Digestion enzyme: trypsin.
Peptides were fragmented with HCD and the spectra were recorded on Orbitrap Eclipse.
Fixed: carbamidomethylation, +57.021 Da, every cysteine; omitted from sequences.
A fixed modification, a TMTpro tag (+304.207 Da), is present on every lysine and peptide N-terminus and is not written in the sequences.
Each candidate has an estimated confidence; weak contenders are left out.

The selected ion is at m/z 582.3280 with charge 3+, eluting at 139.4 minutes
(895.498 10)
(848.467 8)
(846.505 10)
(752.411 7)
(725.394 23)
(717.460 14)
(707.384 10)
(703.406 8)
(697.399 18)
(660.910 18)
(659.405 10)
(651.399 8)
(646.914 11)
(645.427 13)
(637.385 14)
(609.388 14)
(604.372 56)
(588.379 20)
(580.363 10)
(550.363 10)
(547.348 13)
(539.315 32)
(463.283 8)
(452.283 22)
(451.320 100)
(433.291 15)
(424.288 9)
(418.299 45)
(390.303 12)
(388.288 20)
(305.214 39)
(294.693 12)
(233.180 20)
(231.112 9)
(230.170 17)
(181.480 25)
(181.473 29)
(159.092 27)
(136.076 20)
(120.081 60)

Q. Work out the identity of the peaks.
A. 120.081 immonium F | 159.092 immonium W | 294.693 y2++ | 305.214 intact tag | 424.288 a1 | 451.320 y1 | 452.283 b1 | 539.315 b2 | 588.379 y2 | 697.399 a3 | 703.406 y3 | 707.384 b3-H2O | 725.394 b3 | 895.498 b5

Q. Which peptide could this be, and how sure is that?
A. {"FSWLGFDHK": "very strong, 99%"}

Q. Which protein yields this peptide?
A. Large neutral amino acids transporter small subunit 4 (SLC43A2, Q8N370, Homo sapiens), residues 248 to 256 (other genes whose proteins hold it: 1).